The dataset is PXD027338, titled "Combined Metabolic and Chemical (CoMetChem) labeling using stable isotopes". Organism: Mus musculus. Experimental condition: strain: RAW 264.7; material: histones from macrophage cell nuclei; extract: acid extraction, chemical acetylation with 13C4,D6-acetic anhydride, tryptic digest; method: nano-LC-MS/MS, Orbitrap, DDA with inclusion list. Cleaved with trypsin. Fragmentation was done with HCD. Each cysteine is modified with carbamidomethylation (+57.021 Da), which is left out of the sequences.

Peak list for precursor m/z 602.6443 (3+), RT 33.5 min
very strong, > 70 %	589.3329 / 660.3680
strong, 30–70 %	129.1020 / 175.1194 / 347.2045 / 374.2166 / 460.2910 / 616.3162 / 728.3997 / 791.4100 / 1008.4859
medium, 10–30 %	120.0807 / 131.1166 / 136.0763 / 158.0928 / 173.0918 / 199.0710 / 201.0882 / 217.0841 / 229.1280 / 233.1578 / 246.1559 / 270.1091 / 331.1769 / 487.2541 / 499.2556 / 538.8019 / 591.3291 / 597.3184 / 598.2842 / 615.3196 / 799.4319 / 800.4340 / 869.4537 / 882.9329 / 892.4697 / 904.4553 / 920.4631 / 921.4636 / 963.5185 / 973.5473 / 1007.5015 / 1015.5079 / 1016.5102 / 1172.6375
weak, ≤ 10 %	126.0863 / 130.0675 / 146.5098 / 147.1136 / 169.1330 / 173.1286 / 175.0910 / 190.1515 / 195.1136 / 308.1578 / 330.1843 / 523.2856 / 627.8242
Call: KTQEQLASEMAELTAR
Posterior probability: 99%
Also possible: n/a
Calculated mass: 1804.8989 Da
Precursor error: +6.7 ppm
Share of listed intensity explained: 59%
Bonds covered: 12 of 15
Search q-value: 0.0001
Source protein: Moesin (Msn, P26041)
Position in protein: 412-427
Protein's organism: Mus musculus
Peak annotations: 158.0928 -> y1-NH3; 173.0918 -> internal TA; 175.1194 -> y1; 199.0710 -> internal SE-H2O; 201.0882 -> internal AE; 217.0841 -> internal SE; 229.1280 -> y2-NH3; 246.1559 -> y2; 308.1578 -> b5 2+; 347.2045 -> y3; 460.2910 -> y4; 487.2541 -> b4; 499.2556 -> b9-H2O 2+; 589.3329 -> y5; 598.2842 -> b5-NH3; 615.3196 -> b5; 660.3680 -> y6; 728.3997 -> b6; 791.4100 -> y7; 799.4319 -> b7; 869.4537 -> b8-NH3; 920.4631 -> y8; 1007.5015 -> y9; 1015.5079 -> b9; 1016.5102 -> b9 iso1